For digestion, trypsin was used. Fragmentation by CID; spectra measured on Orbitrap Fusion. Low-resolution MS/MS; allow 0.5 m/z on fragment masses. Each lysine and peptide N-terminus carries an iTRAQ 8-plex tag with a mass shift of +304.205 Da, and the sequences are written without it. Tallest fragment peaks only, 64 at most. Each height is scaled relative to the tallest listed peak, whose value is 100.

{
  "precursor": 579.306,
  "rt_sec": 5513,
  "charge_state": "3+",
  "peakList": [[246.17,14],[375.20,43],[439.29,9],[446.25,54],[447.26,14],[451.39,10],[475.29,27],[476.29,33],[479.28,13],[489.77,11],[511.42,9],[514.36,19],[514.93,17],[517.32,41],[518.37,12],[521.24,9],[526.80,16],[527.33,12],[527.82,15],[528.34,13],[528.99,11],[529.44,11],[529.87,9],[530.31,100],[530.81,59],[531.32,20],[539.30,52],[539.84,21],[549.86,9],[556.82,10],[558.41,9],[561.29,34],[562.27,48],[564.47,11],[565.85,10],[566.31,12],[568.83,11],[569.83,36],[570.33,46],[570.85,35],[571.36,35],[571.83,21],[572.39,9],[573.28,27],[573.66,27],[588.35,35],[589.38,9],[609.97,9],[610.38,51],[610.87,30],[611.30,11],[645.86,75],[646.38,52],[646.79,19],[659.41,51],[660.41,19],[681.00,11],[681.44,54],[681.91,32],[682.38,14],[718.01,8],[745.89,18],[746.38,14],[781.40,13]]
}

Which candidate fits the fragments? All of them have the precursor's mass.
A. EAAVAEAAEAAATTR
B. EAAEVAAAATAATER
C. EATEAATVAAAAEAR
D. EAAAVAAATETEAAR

The answer is EATEAATVAAAAEAR, option C. Series b and y, matched ions: 2 for A, 1 for B, 7 for C and 3 for D.

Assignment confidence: very strong, 99%
Peak labels: 530.31 b8-H2O++, 645.86 b11++, 446.25 y4, 681.44 b12++, 539.30 b8++, 659.41 y7, 610.38 b10++, 375.20 y3, 517.32 y5, 588.35 y6, 573.66 p-H2O+++, 660.41 y7 isotope, 745.89 b13++, 246.17 y2, 447.26 y4 isotope, 781.40 b14++, 518.37 y5 isotope, 489.77 b7++, 565.85 y12++ or b9-H2O++, 589.38 y6 isotope